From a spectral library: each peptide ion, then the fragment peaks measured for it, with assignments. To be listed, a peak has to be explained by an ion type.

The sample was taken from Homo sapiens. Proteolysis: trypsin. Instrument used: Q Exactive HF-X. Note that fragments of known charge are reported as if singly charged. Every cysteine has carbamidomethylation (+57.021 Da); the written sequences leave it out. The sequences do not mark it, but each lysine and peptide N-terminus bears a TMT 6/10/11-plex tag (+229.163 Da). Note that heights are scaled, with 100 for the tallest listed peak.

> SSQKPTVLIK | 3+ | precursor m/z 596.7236
230.171|100 cleaved tag
376.277|36 y1
489.361|15 y2
602.446|13 y3
861.558|16 a4
889.554|17 b4
899.616|17 y6
1059.658|7 a6
1087.653|14 b6
1158.729|13 a7
1186.723|18 b7
1299.807|17 b8
1412.888|6 b9
Estimated confidence: 90%

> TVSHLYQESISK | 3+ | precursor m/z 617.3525
101.071|6 immonium Q
110.072|42 immonium H
136.076|20 immonium Y
230.171|74 cleaved tag
376.277|28 y1
430.288|9 b2
463.309|36 y2
499.308|8 b3-H2O
517.320|41 b3
576.393|10 y3
626.384|43 a4
636.368|20 b4-H2O
654.379|100 b4
663.426|19 y4
739.469|9 a5
767.463|25 b5
792.469|12 y5
903.500|5 y6-NH3
1083.594|5 y7
Estimated confidence: 99%